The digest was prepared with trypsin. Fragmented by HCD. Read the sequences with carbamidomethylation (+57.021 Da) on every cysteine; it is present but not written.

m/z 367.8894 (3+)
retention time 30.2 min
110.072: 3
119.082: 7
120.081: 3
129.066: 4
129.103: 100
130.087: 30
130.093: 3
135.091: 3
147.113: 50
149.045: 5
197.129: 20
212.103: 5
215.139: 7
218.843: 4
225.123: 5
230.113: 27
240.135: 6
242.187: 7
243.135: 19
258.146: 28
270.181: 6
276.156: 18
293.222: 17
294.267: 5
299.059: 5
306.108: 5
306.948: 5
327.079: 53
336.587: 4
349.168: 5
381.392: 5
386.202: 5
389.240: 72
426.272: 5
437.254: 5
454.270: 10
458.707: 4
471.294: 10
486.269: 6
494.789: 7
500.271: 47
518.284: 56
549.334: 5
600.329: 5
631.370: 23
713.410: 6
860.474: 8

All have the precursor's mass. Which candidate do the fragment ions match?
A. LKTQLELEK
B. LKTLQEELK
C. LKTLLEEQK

Answer: A, LKTQLELEK. b and y ions with a match: 9 for A, 7 for B and 4 for C.

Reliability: 99%
Peaks accounted for: 129.103: y1-H2O | 130.087: y1-NH3 | 147.113: y1 | 212.103: internal TQ-H2O | 215.139: internal LE-CO | 225.123: internal LE-H2O | 230.113: internal TQ | 242.187: b2 | 243.135: internal LE | 258.146: y2-H2O | 276.156: y2 | 389.240: y3 | 454.270: b4-NH3 | 471.294: b4 | 494.789: y8^2 | 500.271: y4-H2O | 518.284: y4 | 631.370: y5 | 860.474: y7